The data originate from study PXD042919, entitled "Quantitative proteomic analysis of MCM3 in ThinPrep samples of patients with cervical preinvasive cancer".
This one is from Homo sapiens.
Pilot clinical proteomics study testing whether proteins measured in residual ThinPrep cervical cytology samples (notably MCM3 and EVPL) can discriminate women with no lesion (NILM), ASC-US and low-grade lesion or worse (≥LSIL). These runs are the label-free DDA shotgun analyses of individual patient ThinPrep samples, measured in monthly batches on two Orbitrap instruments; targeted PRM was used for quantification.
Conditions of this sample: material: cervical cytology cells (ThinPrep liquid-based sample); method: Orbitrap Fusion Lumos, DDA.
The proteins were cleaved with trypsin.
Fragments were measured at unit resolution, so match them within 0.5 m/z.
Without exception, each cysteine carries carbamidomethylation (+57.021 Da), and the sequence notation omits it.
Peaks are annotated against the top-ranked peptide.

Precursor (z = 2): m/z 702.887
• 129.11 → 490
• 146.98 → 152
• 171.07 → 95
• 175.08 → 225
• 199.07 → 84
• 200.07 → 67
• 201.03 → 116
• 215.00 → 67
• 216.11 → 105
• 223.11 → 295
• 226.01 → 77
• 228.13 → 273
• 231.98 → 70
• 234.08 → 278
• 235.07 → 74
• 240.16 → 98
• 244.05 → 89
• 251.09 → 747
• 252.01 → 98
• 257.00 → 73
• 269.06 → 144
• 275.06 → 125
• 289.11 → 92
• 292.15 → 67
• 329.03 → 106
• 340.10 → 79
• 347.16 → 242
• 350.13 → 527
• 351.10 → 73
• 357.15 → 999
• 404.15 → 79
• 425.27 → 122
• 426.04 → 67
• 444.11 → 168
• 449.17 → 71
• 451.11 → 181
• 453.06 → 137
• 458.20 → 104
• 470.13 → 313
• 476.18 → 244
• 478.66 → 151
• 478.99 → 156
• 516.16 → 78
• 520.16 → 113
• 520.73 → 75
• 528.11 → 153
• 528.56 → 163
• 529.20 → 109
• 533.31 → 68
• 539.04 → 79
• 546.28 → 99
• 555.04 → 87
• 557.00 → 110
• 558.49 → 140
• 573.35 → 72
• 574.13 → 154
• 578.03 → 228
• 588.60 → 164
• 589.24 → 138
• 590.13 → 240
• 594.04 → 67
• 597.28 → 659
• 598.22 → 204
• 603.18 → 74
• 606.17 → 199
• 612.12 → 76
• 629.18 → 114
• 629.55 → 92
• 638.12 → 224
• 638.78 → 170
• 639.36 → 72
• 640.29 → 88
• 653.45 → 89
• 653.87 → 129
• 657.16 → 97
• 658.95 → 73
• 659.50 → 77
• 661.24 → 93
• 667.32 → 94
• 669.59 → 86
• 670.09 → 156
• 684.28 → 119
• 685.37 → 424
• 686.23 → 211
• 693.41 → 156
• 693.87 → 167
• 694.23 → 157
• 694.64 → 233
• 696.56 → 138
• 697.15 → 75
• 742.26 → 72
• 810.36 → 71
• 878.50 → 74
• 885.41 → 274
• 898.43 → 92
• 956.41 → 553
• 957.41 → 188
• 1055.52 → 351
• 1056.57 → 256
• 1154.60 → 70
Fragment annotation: 129.11: y(1)-H2O; 146.98: y(1); 223.11: a(2); 251.09: b(2); 275.06: y(2); 350.13: b(3); 351.10: b(3) isotope; 449.17: b(4); 478.66: y(8)++; 520.16: b(5); 597.28: y(5); 598.22: y(5) isotope; 659.50: y(11)++; 693.87: parent-H2O++; 885.41: y(7); 956.41: y(8); 957.41: y(8) isotope; 1055.52: y(9); 1056.57: y(9) isotope; 1154.60: y(10)
Proposed peptides:
1) SYVVACKPPQKK: 99%
Modifications: only the fixed ones; Formula: C63H105N17O17S; Explained intensity: 33%; Bond coverage: 8 of 11; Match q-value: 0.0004; Taxon: Homo sapiens; Order not fixed by the main ion series: C6-K7, P8-Q10